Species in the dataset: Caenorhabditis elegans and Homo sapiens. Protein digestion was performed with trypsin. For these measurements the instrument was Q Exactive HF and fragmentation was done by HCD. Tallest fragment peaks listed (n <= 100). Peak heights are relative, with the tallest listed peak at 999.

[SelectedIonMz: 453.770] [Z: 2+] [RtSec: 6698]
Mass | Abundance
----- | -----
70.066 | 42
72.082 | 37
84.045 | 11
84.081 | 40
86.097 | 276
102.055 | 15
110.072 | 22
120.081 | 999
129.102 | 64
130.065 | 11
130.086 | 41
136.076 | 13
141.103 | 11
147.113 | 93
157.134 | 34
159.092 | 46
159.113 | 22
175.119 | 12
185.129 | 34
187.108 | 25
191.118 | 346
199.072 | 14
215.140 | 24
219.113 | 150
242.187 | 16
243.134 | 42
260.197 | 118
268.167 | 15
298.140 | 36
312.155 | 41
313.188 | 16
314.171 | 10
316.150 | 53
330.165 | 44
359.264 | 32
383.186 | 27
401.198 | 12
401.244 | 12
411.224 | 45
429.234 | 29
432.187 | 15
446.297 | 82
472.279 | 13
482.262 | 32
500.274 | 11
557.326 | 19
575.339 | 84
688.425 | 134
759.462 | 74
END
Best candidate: FAIESVLK (0.99)
Intensity explained: 89%; Bonds covered: 7 of 7; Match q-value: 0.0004
Matched peaks: 72.08 = immonium V, 84.05 = immonium E-H2O, 84.08 = immonium K-NH3, 86.10 = immonium L/I, 102.06 = immonium E, 120.08 = immonium F, 129.10 = y1-H2O, 130.09 = y1-NH3, 147.11 = y1, 157.13 = AI-CO internal, 159.11 = SV-CO internal, 185.13 = AI internal, 187.11 = SV internal, 191.12 = a2, 215.14 = y4-NH3^2+, 219.11 = b2, 242.19 = y2-H2O, 243.13 = IE internal, 260.20 = y2, 298.14 = ESV-H2O internal, 312.16 = IES-H2O internal, 314.17 = AIE internal, 316.15 = ESV internal, 330.17 = IES internal, 359.26 = y3, 429.23 = IESV internal, 446.30 = y4, 557.33 = y5-H2O, 575.34 = y5, 688.43 = y6, 759.46 = y7